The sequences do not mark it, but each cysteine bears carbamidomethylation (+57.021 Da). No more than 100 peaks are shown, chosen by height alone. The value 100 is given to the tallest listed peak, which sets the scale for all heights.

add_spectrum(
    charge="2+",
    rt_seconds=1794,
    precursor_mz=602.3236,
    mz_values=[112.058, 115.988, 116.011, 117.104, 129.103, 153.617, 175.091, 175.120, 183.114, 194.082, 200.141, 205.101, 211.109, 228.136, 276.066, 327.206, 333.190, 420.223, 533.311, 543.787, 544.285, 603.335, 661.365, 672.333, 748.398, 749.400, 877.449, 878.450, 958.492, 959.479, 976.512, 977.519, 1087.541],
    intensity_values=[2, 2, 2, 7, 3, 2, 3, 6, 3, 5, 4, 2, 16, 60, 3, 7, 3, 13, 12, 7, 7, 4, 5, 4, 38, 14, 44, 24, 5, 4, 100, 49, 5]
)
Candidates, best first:
#1 VQVESQLSSAR, probability 99%
PTMs: none; Elemental formula: C49H86N16O19; Calculated mass: 1202.6255 Da; Mass error: +5.9 ppm; Cleavages seen: 9 of 10; Order taken from the database: V1-Q2
What each peak is: 976.512 y9, 228.136 b2, 977.519 y9 13C, 877.449 y8, 748.398 y7, 878.450 y8 13C, 211.109 b2-NH3, 749.400 y7 13C, 420.223 y4, 533.311 y5, 544.285 y10-NH3++, 327.206 b3, 543.787 y10-H2O++, 175.120 y1, 661.365 y6, 958.492 b9, 1087.541 y10-NH3, 959.479 y9-NH3, 200.141 a2, 333.190 y3

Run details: The sample comes from Homo sapiens. Which fragmentation method? HCD.